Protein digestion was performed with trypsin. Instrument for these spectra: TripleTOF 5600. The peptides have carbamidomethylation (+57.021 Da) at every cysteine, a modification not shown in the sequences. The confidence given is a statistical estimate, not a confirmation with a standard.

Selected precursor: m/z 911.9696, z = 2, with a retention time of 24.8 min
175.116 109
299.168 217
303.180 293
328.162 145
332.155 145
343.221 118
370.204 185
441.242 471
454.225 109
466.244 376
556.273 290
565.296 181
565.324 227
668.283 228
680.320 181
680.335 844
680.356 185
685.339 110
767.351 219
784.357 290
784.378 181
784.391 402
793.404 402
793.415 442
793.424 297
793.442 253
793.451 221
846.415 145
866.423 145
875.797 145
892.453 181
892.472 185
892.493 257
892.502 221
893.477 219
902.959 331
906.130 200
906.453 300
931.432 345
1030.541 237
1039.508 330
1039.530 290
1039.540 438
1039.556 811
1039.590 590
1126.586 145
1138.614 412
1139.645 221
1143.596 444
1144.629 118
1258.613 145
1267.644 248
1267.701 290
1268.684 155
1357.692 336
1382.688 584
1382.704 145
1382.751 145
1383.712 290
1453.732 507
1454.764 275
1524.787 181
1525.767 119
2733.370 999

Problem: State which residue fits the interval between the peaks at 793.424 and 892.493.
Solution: That is a gap of 99.069, so it matches valine (V) (residue mass 99.068).

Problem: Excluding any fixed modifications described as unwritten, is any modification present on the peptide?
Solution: Negative.

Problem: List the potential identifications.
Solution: ALNAADEVFVLDVYGAR 99%

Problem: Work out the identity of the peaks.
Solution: 175.116 y1 | 299.168 b3 | 303.180 y3 | 370.204 b4 | 441.242 b5 | 466.244 y4 | 556.273 b6 | 565.296 y5 | 668.283 b7-NH3 | 680.335 y6 | 685.339 b7 | 767.351 b8-NH3 | 784.378 b8 | 793.424 y7 | 892.493 y8 | 902.959 prec-H2O 2+ | 931.432 b9 | 1030.541 b10 | 1039.556 y9 | 1126.586 b11-NH3 | 1138.614 y10 | 1143.596 b11 | 1258.613 b12 | 1267.644 y11 | 1357.692 b13 | 1382.688 y12 | 1383.712 y12 13C | 1453.732 y13 | 1524.787 y14 | 1525.767 y14 13C

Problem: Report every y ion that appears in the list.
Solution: y1, y3, y4, y5, y6, y7, y8, y9, y10, y11, y12, y13 and y14.

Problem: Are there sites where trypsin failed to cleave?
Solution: Zero.

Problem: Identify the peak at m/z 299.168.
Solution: m/z 299.168 corresponds to b3, i.e. the first 3 residues (ALN), charge 1+.